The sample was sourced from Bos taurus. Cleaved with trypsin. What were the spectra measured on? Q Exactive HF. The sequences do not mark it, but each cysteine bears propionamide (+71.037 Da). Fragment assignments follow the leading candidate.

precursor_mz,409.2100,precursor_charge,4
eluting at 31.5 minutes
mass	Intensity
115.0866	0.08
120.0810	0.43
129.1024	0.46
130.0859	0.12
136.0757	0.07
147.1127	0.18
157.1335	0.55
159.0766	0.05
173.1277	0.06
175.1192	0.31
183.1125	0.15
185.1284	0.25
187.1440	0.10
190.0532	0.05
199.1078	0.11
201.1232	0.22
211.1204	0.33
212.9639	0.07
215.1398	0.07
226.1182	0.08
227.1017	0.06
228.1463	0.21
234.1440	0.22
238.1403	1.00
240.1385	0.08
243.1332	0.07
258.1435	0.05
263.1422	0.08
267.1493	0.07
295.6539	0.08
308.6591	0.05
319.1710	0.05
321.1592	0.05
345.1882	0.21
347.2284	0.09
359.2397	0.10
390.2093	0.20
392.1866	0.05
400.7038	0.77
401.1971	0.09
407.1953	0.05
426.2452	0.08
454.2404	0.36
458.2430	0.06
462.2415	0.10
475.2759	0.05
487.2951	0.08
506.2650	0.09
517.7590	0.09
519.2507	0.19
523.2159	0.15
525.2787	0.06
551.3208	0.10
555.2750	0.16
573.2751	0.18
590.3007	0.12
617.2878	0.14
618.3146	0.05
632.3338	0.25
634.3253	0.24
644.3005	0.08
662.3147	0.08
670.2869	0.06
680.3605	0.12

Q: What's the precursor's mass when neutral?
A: First m/z − 1.00728, then × 4: 1632.811 Da.

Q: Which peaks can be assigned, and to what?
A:
y1	147.1127
y2	234.1440
y3	347.2284
y5	551.3208
y6	680.3605
y8 2+	462.2415
y10 2+	555.2750
b2	228.1463
b4	454.2404
b5	525.2787
b5 2+	263.1422
b12 2+	644.3005
y1-H2O	129.1024
y1-NH3	130.0859
y9-H2O 2+	517.7590
b2-NH3	211.1204
a4	426.2452
Imm-F	120.0810

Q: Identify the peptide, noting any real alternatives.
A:
#1 ARPEAGEDKEGFLSK | almost certain, 99%